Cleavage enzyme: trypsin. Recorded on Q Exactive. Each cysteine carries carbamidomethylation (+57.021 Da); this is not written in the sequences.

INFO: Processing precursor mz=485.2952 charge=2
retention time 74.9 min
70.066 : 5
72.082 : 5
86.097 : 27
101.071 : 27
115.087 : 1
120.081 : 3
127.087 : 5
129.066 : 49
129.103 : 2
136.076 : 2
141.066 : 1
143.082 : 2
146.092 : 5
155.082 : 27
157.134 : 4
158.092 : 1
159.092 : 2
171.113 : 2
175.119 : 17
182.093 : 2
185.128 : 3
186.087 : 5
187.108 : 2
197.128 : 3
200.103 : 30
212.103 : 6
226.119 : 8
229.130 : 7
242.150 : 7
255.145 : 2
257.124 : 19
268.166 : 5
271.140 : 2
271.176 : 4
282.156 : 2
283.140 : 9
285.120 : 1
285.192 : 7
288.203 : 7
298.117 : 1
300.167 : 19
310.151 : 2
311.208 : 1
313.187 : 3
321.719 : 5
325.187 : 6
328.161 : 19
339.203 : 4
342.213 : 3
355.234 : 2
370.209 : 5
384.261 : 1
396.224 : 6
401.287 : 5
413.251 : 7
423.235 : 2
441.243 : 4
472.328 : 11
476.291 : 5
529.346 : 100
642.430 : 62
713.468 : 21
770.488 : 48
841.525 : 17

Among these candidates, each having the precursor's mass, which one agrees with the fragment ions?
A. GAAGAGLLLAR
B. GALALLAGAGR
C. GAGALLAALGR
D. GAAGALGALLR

Candidate D.

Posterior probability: 99%
Assignments:
ion	m/z
L/I immonium	86.097
a2	101.071
internal-AA-CO	115.087
b2	129.066
internal-AA	143.082
internal-AL-CO	157.134
y1-NH3	158.092
internal-LG	171.113
y1	175.119
b3-H2O	182.093
internal-AL	185.128
b3	200.103
a4	229.130
internal-GAL	242.150
b4	257.124
internal-AAGA	271.140
y2-NH3	271.176
y2	288.203
a5	300.167
b5-H2O	310.151
internal-AGAL	313.187
y6 2+	321.719
b5	328.161
internal-LGAL	355.234
y3-NH3	384.261
y3	401.287
a6	413.251
b6-H2O	423.235
b6	441.243
y4	472.328
precursor-H2O 2+	476.291
y5	529.346
y6	642.430
y7	713.468
y8	770.488
y9	841.525